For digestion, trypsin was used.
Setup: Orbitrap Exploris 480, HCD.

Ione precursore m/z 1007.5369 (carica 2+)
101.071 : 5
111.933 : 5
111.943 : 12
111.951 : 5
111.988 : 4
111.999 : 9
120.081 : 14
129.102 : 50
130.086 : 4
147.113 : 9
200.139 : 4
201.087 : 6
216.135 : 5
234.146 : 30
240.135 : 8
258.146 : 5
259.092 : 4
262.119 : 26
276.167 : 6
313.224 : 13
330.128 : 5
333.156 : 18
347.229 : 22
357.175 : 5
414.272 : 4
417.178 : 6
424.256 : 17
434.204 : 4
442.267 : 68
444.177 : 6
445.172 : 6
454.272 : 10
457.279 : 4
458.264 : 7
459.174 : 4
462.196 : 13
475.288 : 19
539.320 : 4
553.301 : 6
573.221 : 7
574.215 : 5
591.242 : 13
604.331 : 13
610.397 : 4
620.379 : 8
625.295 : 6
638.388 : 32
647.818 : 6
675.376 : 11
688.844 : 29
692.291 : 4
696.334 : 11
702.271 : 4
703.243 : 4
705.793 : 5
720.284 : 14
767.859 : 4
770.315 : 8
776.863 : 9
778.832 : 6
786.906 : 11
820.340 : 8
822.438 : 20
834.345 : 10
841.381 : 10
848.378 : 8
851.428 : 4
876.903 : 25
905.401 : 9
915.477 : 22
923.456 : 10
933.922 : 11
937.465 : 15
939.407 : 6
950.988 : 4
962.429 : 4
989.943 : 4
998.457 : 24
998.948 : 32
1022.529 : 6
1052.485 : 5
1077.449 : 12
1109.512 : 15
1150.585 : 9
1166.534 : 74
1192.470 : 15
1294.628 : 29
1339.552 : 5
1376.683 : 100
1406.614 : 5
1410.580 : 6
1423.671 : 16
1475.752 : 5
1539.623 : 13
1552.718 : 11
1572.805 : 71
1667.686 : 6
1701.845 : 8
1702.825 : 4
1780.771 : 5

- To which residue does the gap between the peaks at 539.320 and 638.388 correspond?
  Observed difference: 99.068. Matching residue: valine (V). Residue mass: 99.068.

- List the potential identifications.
  LAKEPVPEQVNIAYGETR
Assignment confidence: high
Next best: none found

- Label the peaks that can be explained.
  101.071 immonium Q | 276.167 y2 | 313.224 b3 | 357.175 internal-EQV | 414.272 a4 | 424.256 b4-H2O | 442.267 b4 | 539.320 b5 | 610.397 a6 | 620.379 b6-H2O | 625.295 y5 | 638.388 b6 | 688.844 y12++ | 696.334 y6 | 786.906 y14++ | 851.428 y15++ | 915.477 y16++ | 923.456 y8 | 950.988 y17++ | 1022.529 y9 | 1150.585 y10 | 1376.683 y12 | 1475.752 y13 | 1572.805 y14 | 1701.845 y15
Likely co-fragmented peptide: FNAEEEKGGDDFAEQLSK/2 at m/z 1007.46, with 147.113 y1 | 234.146 y2 | 262.119 b2 | 333.156 b3 | 347.229 y3 | 462.196 b4 | 475.288 y4 | 591.242 b5 | 604.331 y5 | 720.284 b6 | 822.438 y7 | 848.378 b7 | 905.401 b8 | 937.465 y8 | 962.429 b9 | 1052.485 y9 | 1077.449 b10 | 1109.512 y10 | 1166.534 y11 | 1192.470 b11 | 1294.628 y12 | 1339.552 b12 | 1410.580 b13 | 1423.671 y13 | 1539.623 b14 | 1552.718 y14 | 1667.686 b15 | 1780.771 b16